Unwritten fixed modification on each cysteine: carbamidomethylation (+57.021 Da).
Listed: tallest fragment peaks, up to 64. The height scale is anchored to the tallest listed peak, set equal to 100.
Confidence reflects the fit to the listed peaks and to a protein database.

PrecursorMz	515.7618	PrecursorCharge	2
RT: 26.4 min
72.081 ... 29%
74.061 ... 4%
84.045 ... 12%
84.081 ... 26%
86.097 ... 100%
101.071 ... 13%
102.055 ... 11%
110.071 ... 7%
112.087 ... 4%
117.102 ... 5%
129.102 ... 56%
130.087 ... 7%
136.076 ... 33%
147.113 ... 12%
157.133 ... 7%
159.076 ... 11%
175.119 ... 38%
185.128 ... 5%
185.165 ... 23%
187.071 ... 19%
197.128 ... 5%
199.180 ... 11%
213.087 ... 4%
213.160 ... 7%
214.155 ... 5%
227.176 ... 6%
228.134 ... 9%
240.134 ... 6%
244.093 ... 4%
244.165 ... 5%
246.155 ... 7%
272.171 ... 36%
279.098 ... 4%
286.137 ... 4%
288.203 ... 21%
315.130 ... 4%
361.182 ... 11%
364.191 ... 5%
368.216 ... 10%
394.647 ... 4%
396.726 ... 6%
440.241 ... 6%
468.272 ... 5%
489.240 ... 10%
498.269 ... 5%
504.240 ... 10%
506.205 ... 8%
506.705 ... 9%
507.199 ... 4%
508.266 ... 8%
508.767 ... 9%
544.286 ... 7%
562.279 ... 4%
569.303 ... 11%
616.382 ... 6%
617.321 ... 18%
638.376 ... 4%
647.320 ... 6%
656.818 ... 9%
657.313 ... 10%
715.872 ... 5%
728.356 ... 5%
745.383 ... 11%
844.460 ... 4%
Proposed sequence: GEVQLEEAR
Confidence in the match: firm
Formula: C42H71N13O17
Calculated mass: 1029.5091 Da
Bonds covered: 6 of 8
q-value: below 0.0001
Protein: Dimethylargininase (100116388, A0A7M7LL68)
Order taken from the database: G1-E2
Fragment ions: 86.10 imm L/I | 175.12 y1 | 72.08 imm V | 187.07 b2 | 617.32 y5 | 101.07 imm Q | 84.05 imm E-H2O | 159.08 a2 | 102.06 imm E | 745.38 y6 | 504.24 y4 | 246.16 y2 | 728.36 y6-NH3 | 364.19 y6-H2O(2+) | 844.46 y7 | 112.09 imm R-NH3 | 286.14 b3

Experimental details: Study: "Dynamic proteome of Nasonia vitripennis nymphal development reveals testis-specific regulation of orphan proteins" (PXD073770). The sample is from Nasonia vitripennis. Proteins were cut into peptides with trypsin. Data were collected on Q Exactive HF.